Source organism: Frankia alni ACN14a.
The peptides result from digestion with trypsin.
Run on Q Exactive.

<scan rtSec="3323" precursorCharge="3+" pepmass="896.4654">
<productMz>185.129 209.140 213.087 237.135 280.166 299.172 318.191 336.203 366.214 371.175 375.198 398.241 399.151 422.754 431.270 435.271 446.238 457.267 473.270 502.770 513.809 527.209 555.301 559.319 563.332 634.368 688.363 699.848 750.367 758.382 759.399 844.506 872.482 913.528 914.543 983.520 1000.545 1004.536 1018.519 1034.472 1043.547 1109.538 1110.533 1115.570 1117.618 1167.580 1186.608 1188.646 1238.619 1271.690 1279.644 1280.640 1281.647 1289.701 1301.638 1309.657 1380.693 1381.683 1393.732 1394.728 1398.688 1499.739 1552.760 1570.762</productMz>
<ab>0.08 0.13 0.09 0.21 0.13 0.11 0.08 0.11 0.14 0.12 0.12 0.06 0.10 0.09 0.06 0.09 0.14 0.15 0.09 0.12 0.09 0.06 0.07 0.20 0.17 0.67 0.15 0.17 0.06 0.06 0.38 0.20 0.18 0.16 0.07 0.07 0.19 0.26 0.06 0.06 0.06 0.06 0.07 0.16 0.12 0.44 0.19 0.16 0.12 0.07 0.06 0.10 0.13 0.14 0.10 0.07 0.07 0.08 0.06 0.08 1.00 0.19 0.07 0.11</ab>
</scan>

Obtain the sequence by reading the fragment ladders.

The precursor, m/z 896.4654 with charge state 3+, has neutral mass 2686.374 Da.

We read the y series from the C-terminus, starting from water plus a proton (19.018):
y ion 375.198: +356.180 = an unresolved gap
y ion 446.238: +71.040 = A
y ion 559.319: +113.081 = L/I
y ion 688.363: +129.044 = E
y ion 759.399: +71.036 = A
y ion 872.482: +113.083 = L/I
y ion 1000.545: +128.063 = Q
y ion 1115.570: +115.025 = D
y ion 1186.608: +71.038 = A
y ion 1301.638: +115.030 = D
y ion 1398.688: +97.050 = P
y ion 1499.739: +101.051 = T
y ion 1570.762: +71.023 = A
What is left from the last y ion to MH+: 1116.62 = an unresolved gap

Reading from the N-terminal end, the b series starts at a proton (1.007):
b2 237.135: +236.128 = a gap that could be H + V
b3 336.203: +99.068 = V
b4 435.271: +99.068 = V
b5 563.332: +128.061 = Q
b6 634.368: +71.036 = A
b8 844.506: +210.138 = a gap that could be L/I + P
b9 1004.536: +160.030 = C(+57.02)
b10 1117.618: +113.082 = L/I
b11 1188.646: +71.028 = A
b12 1289.701: +101.055 = T

So far the sequence reads (236.128 Da)VVQA(210.138 Da)C[Carbamidomethyl]LATPDADQLAELA(356.180 Da), with masses in place of the unread parts. L stands for leucine or isoleucine, which have the same mass.

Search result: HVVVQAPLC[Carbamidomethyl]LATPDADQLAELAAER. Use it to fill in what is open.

236.128: HV, 236.127 by calculation
210.138: PL, 210.137 by calculation
356.180: AER, 356.181 by calculation
Total: 2686.375 Da calculated, 2686.374 Da from the precursor.

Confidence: confident
Marked peaks: 185.129 -> int(LA) | 209.140 -> a2 | 213.087 -> int(PD) | 237.135 -> b2 | 280.166 -> y5²⁺ | 299.172 -> int(VQA) | 318.191 -> b3-H2O | 336.203 -> b3 | 366.214 -> b7²⁺ | 371.175 -> int(PLC[Carbamidomethyl]) | 375.198 -> y3 | 398.241 -> int(VVQA) | 399.151 -> int(PDAD) | 422.754 -> b8²⁺ | 435.271 -> b4 | 446.238 -> y4 | 502.770 -> b9²⁺ | 527.209 -> int(PDADQ) | 559.319 -> y5 | 563.332 -> b5 | 634.368 -> b6 | 688.363 -> y6 | 699.848 -> y13²⁺ | 750.367 -> y14²⁺ | 759.399 -> y7 | 844.506 -> b8 | 872.482 -> y8 | 983.520 -> y9-NH3 | 1000.545 -> y9 | 1004.536 -> b9 | 1018.519 -> y19-H2O²⁺ | 1115.570 -> y10 | 1117.618 -> b10 | 1167.580 -> y22-H2O²⁺ | 1186.608 -> y11 | 1188.646 -> b11 | 1271.690 -> b12-H2O | 1289.701 -> b12 | 1301.638 -> y12 | 1380.693 -> y13-H2O | 1398.688 -> y13 | 1499.739 -> y14 | 1552.760 -> y15-H2O | 1570.762 -> y15